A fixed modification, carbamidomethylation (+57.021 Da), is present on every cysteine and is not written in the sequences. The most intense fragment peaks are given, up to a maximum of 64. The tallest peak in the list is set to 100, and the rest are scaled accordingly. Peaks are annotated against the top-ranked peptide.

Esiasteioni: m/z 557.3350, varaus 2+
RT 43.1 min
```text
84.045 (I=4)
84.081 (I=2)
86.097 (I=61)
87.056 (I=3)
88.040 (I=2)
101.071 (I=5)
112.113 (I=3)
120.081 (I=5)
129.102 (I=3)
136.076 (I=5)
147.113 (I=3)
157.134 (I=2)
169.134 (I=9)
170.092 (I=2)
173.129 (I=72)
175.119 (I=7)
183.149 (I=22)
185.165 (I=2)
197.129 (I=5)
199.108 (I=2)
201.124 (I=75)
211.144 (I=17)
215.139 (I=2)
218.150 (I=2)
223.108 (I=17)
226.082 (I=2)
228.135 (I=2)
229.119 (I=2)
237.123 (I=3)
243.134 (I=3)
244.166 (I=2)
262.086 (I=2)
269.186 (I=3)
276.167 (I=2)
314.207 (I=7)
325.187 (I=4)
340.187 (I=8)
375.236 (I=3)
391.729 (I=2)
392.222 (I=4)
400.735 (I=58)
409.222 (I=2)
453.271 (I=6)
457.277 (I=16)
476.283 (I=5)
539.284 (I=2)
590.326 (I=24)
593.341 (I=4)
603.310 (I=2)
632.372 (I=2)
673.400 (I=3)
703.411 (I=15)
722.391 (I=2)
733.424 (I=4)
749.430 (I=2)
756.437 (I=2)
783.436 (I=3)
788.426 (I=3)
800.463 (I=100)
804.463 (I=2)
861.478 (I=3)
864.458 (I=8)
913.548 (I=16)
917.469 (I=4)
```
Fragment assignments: 800.463: y7; 201.124: b2; 173.129: a2; 86.097: imm L/I; 400.735: y7²⁺; 590.326: y5; 183.149: internal-LP-CO; 211.144: internal-LP; 913.548: y8; 457.277: y8²⁺; 703.411: y6; 175.119: y1; 314.207: b3; 476.283: y4; 392.222: y7-NH3²⁺; 325.187: internal-PLN; 87.056: imm N; 783.436: y7-NH3; 375.236: y3; 276.167: y2; 391.729: y7-H2O²⁺; 228.135: internal-LN
Putative peptide: SILPLNTVTR
ID confidence: 0.99
Mods: none
Molecular formula: C49H88N14O15
Mass error: +0.1 ppm
Explained intensity: 78%
Bond coverage: 8 of 9
Source protein: Flavin-dependent thymidylate synthase (thyX, P73053)
Residues: 156-165
Species: Synechocystis sp.
Measured neutral mass: 1112.655 Da
Residues the ladder does not order: S1-I2

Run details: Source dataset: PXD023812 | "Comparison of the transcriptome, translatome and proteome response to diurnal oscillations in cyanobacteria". Organism(s): Synechocystis sp. PCC 6803 substr. GT-I. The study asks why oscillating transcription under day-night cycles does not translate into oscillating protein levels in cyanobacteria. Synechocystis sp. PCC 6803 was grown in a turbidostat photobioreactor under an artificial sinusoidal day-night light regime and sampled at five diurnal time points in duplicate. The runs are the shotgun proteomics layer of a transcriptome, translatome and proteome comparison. The sample: strain: PCC 6803 substrain GT-I; material: cells; medium: BG-11; setting: turbidostat photobioreactor, artificial day-night light regime, 7% CO2. Protein digestion was performed with trypsin. Setup: Q Exactive HF, HCD.